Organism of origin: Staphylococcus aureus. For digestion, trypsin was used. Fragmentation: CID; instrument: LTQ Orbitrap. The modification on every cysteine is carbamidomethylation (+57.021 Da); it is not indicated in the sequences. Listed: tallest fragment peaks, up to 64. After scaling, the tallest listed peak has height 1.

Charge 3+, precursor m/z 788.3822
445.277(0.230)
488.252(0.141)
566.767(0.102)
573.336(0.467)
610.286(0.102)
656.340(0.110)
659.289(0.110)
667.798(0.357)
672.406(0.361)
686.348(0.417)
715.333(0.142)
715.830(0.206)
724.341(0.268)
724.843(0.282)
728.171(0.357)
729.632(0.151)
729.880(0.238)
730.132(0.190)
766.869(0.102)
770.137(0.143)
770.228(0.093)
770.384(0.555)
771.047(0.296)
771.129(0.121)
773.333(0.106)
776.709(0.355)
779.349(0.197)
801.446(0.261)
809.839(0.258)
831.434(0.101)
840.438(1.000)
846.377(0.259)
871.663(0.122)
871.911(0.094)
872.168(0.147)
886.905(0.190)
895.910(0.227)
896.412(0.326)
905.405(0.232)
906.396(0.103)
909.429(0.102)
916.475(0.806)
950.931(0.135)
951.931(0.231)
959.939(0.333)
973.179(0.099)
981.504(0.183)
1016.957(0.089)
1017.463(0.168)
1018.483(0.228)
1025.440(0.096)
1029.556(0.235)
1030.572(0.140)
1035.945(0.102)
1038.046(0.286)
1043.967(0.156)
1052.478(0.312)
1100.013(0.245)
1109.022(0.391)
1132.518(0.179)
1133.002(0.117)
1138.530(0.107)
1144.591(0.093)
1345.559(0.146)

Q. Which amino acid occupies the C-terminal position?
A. Lysine (K)

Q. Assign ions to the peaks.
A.
| m/z | ion |
|---|---|
| 445.28 | y4 |
| 573.34 | y5 |
| 672.41 | y6 |
| 801.45 | y7 |
| 916.48 | y8 |
| 1029.56 | y9 |
| 1144.59 | y10 |
| 729.88 | y13++ |
| 905.41 | b8 |
| 1018.48 | b9 |
| 1132.52 | b10 |
| 566.77 | b10++ |
| 610.29 | b11++ |
| 667.80 | b12++ |
| 724.34 | b13++ |
| 846.38 | b15++ |
| 895.91 | b16++ |
| 959.94 | b17++ |
| 1016.96 | b18++ |
| 1052.48 | b19++ |
| 1109.02 | b20++ |
| 659.29 | b12-NH3++ |
| 715.33 | b13-H2O++ |
| 715.83 | b13-NH3++ |
| 773.33 | b14-NH3++ |
| 886.91 | b16-H2O++ |
| 950.93 | b17-H2O++ |
| 1043.97 | b19-NH3++ |
| 1100.01 | b20-H2O++ |
| 724.84 | b13++ isotope |
| 896.41 | b16++ isotope |
| 1017.46 | b18++ isotope |

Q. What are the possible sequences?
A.
* MFSHGTLMLNSDLDEVQNALK: 0.99

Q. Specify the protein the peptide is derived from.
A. Lipoate--protein ligase 1 (SAV1028, A0A0H3JR16), residues 144 to 164.

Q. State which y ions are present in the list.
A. y4, y5, y6, y7, y8, y9, y10 and y13.

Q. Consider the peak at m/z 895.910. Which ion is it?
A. Identity of m/z 895.910: b16++ - the first 16 residues (MFSHGTLMLNSDLDEV), charge 2+.

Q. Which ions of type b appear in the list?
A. b8, b9, b10, b11, b12, b13, b15, b16, b17, b18, b19 and b20.